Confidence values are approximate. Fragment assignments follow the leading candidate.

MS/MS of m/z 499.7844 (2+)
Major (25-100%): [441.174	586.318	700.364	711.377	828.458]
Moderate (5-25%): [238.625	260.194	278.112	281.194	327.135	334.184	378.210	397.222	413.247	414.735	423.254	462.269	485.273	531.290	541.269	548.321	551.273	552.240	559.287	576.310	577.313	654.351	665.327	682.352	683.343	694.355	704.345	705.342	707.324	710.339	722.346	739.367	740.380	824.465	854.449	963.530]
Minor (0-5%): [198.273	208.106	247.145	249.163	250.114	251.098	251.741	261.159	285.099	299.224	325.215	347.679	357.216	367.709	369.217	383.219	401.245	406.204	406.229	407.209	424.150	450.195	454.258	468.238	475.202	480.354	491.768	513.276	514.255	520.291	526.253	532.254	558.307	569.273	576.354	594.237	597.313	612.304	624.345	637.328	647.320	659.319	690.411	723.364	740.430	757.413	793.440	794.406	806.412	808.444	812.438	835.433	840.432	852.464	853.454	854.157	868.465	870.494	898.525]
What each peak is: 700.36 -> y5+, 828.46 -> y6+, 441.17 -> NYY internal, 586.32 -> y4+, 711.38 -> a6+, 414.74 -> y6++, 722.35 -> b6-NH3+, 413.25 -> b4+, 423.25 -> y3+, 278.11 -> NY internal, 739.37 -> b6+, 683.34 -> y5-NH3+, 260.19 -> y2+, 824.47 -> a7+, 576.31 -> b5+, 281.19 -> b3-H2O+, 559.29 -> b5-NH3+, 558.31 -> b5-H2O+, 852.46 -> b7+, 406.23 -> y3-NH3+, 406.20 -> KNY internal, 835.43 -> b7-NH3+
Candidate sequences:
#1 GLKNYYLK	99%
Elemental formula: C48H75N11O12; Theoretical neutral mass: 997.5597 Da; Precursor error: -5.4 ppm; Bond coverage: 6 of 7; Neutral mass: 997.554 Da; Termini: one end was not made by the enzyme; Stretches of unproven order: G1-L2

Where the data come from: Organism: Rattus norvegicus. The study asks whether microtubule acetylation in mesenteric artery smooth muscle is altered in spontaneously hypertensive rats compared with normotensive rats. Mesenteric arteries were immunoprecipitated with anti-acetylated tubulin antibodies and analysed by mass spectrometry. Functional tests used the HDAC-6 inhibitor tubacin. Protease: trypsin. The data come from timsTOF Pro. Charge deconvolution was applied to those fragments whose charge was readable.